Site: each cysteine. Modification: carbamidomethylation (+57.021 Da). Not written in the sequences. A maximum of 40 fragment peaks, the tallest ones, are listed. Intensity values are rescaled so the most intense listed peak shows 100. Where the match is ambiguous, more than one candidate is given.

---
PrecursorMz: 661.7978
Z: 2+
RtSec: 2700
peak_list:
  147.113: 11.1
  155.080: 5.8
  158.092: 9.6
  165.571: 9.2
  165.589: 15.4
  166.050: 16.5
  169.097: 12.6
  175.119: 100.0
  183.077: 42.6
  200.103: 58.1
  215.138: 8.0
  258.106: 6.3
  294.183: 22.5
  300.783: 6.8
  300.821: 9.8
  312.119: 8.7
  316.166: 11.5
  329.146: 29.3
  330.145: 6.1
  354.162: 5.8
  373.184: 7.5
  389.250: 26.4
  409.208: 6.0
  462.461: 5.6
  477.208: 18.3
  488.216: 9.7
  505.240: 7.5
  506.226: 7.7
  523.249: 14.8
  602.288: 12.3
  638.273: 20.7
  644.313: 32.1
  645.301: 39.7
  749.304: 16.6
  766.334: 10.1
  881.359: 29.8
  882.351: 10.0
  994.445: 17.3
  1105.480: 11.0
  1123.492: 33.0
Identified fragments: y1 147.11 | b2-NH3 183.08 | b2 200.10 | y2 294.18 | b3-NH3 312.12 | b3 329.15 | y3 409.21 | y4-H2O 505.24 | y4-NH3 506.23 | y4 523.25 | y5 638.27 | y6-NH3 749.30 | y6 766.33 | y7 881.36 | y8 994.45 | y9-H2O 1105.48 | y9 1123.49
Peptide matches:
* AQEIDQS[+27.9949]NDFK (prob. 0.90)
Elemental formula: C55H83N15O23 | Matched intensity: 47% | Protein: Isovaleryl-CoA dehydrogenase, mitochondrial (Ivd, P12007) | Neutral mass: 1321.581 Da

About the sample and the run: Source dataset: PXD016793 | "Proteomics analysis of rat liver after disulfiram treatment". The sample was prepared from Rattus norvegicus. Liver homogenized in sodium deoxycholate buffer, reduced/alkylated (TCEP, chloroacetamide), trypsin digested, SDB-RPS StageTip cleanup; nanoLC C18 120 min gradient, Q Exactive HF-X DDA top20 HCD positive mode; MaxQuant LFQ. Protein cleavage by trypsin. The peptide ions were fragmented by HCD.